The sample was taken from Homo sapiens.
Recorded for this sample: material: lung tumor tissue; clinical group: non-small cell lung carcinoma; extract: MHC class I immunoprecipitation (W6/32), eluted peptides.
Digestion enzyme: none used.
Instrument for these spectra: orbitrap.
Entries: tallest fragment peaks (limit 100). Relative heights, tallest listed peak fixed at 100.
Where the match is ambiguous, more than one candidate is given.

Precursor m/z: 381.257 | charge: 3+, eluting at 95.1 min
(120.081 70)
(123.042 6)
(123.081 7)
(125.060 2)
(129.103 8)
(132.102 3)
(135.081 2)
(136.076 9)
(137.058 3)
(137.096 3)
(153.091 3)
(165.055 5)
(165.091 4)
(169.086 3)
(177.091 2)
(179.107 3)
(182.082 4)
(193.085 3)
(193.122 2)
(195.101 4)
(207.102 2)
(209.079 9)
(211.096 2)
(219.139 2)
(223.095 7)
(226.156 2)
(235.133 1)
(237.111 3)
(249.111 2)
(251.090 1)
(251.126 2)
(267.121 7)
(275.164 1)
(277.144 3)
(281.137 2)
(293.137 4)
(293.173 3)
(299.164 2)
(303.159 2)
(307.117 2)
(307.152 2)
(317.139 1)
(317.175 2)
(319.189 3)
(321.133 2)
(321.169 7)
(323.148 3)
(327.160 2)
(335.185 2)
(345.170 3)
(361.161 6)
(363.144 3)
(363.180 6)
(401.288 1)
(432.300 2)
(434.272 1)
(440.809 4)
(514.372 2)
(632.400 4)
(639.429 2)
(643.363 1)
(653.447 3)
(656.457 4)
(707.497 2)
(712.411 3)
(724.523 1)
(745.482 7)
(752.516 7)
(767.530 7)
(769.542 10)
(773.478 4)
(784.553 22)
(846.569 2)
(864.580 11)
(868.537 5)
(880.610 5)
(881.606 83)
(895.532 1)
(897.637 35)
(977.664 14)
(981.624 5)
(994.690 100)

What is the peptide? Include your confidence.
1. FPKVRILRL (confidence 0.99)

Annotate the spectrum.
* 994.690 = y8
* 120.081 = Imm-F
* 897.637 = y7
* 977.664 = y8-NH3
* 769.542 = y6
* 752.516 = y6-NH3
* 880.610 = y7-NH3
* 440.809 = y7-NH3++
* 132.102 = y1
* 653.447 = y5-NH3
* 226.156 = internal PK
* 514.372 = y4
* 707.497 = internal PKVRIL
* 401.288 = y3

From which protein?
Polypeptide N-acetylgalactosaminyltransferase 5 (GALNT5, Q7Z7M9), residues 554 to 562.

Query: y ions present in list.
y1, y3, y4, y6, y7 and y8.

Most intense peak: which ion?
The ion y8 accounts for m/z 994.690: the last 8 residues (PKVRILRL), charge 1+.

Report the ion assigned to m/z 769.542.
m/z 769.542, ion y6, the last 6 residues (VRILRL), charge 1+.